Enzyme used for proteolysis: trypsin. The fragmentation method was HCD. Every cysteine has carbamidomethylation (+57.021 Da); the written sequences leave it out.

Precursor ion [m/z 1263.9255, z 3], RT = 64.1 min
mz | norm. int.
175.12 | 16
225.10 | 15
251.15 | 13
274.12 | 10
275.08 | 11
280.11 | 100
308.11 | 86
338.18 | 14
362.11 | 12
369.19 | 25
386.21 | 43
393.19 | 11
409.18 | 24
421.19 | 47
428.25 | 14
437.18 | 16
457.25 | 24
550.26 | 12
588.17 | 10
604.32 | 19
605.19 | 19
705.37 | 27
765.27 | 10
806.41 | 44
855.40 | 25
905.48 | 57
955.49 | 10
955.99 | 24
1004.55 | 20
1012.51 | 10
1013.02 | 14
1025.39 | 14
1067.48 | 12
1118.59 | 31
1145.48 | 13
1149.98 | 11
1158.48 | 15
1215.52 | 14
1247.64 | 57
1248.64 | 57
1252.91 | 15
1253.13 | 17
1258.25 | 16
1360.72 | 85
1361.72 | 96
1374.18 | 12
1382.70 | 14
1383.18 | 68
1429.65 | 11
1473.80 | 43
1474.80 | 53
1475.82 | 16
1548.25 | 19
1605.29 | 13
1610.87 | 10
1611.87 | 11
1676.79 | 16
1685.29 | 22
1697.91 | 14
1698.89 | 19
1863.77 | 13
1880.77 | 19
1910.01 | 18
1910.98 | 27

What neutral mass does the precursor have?
3788.755 Da [(m/z − 1.00728) × 3].

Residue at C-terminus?
R = arginine.

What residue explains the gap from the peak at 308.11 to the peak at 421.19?
Here the gap is 113.08, a match for leucine or isoleucine (L/I) with its residue mass of 113.08.

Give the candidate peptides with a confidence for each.
1. CFICNSQDPYHETLN(deam)PDSHLIENVVTTFAPNR, probability 95%

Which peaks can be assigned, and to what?
y1 (175.12) | internal-SH (225.10) | internal-HL (251.15) | internal-IC (274.12) | internal-CN (275.08) | a2 (280.11) | b2 (308.11) | internal-SHL (338.18) | internal-CNS (362.11) | y3-NH3 (369.19) | y3 (386.21) | a3 (393.19) | b3 (421.19) | internal-PDSH (437.18) | y4 (457.25) | internal-PDSHL (550.26) | y5 (604.32) | y6 (705.37) | b6-NH3 (765.27) | y7 (806.41) | y8 (905.48) | y17 2+ (955.49) | y9 (1004.55) | y18 2+ (1013.02) | b8 (1025.39) | y10 (1118.59) | b19-H2O 2+ (1149.98) | b20 2+ (1215.52) | y11 (1247.64) | y11 iso1 (1248.64) | y22 2+ (1253.13) | precursor-NH3 3+ (1258.25) | y12 (1360.72) | y12 iso1 (1361.72) | y24-H2O 2+ (1374.18) | y24 2+ (1383.18) | y13 (1473.80) | y13 iso1 (1474.80) | y27 2+ (1548.25) | y28 2+ (1605.29) | y14 (1610.87) | y14 iso1 (1611.87) | y29-NH3 2+ (1676.79) | y29 2+ (1685.29) | y15 (1697.91) | b15-NH3 (1863.77) | b15 (1880.77) | y17 (1910.01)

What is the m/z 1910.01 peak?
The ion y17 accounts for m/z 1910.01: the last 17 residues (PDSHLIENVVTTFAPNR), charge 1+.

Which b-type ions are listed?
b2, b3, b8, b15 and b20.

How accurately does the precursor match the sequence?
We calculate m/z 1263.9139, so the error is +9.2 ppm.